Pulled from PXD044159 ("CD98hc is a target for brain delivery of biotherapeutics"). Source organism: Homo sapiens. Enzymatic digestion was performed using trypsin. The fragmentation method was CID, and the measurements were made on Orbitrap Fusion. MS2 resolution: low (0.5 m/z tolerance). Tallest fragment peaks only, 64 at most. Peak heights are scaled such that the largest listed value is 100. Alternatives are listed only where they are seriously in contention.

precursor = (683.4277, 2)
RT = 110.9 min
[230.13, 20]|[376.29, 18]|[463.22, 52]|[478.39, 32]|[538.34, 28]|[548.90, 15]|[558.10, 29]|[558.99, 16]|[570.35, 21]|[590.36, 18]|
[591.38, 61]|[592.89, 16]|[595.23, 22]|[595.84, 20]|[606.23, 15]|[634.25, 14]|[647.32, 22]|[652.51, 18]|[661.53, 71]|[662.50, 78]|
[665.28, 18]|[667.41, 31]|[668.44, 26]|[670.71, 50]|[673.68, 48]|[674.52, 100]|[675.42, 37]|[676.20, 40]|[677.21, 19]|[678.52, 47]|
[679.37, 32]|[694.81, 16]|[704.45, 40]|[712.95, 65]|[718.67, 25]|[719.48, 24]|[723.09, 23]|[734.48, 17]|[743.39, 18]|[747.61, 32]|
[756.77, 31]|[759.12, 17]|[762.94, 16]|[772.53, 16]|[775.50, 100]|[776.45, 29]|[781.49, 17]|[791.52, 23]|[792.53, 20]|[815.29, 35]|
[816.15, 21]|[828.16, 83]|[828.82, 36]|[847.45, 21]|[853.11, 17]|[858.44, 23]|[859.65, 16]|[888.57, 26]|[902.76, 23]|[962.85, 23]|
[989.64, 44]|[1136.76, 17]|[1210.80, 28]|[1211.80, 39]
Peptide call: (tmt)-FTIAINTK(tmt) (confidence 99%)
Modified residues: a TMT 6/10/11-plex tag on the N-terminus and a TMT 6/10/11-plex tag on K8
Molecular formula: C58[13C]8H110N12[15N]2O16
Precursor error: -1.8 ppm
Explained intensity: 26%
Bond coverage: 5 of 7
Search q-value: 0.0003
Protein match: Polyunsaturated fatty acid 5-lipoxygenase (ALOX5, P09917)
Organism: Homo sapiens
Precursor neutral mass: 1364.841 Da
Fragment matches: 376.29 y1, 478.39 b2, 591.38 y3 or b3, 662.50 b4, 674.52 p-H2O++, 704.45 y4, 775.50 y5, 776.45 y5 isotope, 888.57 y6, 989.64 y7